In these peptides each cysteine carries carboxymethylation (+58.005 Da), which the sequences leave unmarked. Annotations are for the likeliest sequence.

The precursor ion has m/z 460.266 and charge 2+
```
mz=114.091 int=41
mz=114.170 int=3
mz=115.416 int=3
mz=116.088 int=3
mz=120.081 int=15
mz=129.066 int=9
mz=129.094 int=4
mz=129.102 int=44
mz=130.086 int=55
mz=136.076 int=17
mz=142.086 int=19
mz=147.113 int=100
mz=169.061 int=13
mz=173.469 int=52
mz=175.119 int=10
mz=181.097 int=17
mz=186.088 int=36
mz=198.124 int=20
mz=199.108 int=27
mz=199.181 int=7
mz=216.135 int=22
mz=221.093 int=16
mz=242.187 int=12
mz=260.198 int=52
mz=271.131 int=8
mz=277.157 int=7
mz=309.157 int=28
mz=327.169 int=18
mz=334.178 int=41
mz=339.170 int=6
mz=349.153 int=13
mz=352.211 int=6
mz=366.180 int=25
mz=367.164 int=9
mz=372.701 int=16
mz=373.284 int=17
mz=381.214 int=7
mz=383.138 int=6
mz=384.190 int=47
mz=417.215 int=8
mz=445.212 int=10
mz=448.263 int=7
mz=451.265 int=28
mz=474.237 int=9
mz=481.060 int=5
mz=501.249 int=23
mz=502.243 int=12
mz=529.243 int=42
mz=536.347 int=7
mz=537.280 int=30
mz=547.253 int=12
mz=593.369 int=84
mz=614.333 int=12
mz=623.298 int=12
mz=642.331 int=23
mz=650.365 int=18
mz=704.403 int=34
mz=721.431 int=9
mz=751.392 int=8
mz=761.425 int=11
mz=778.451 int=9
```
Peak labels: 114.09: a1, 129.10: y1-H2O, 130.09: y1-NH3, 136.08: immonium Y, 142.09: b1, 147.11: y1, 181.10: b2-H2O, 186.09: GQ internal, 199.11: b2, 221.09: GY internal, 242.19: y2-H2O, 260.20: y2, 277.16: YL internal, 309.16: b3-H2O, 327.17: b3, 334.18: GYL internal, 349.15: QGY internal, 366.18: b4-H2O, 367.16: b4-NH3, 373.28: y3, 381.21: y7-NH3²⁺, 384.19: b4, 451.27: parent-H2O²⁺, 529.24: b5-H2O, 536.35: y4, 547.25: b5, 593.37: y5, 642.33: b6-H2O, 704.40: y6-NH3, 721.43: y6, 761.43: y7-NH3, 778.45: y7
Putative peptide: [Formyl]-IGQGYLIK
Confidence in the match: 0.90
Chemical formula: C43H70N10O12
Theoretical neutral mass: 918.5175 Da
Backbone bonds with an ion: 7 of 7
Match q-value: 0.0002
From protein: Large ribosomal subunit protein uL3 (RPL3, P39023)
Protein positions: 287-294
Species: Homo sapiens
Precursor neutral mass: 918.517 Da
Stretches of unproven order: none

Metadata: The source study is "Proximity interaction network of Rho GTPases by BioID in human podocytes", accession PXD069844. Taxon: Homo sapiens. Sample conditions: material: immortalized podocytes, streptavidin pulldown; treatment: BioID bait Cdc42; genotype: wild type. The enzyme used for digestion was trypsin. Data were collected on Orbitrap Fusion.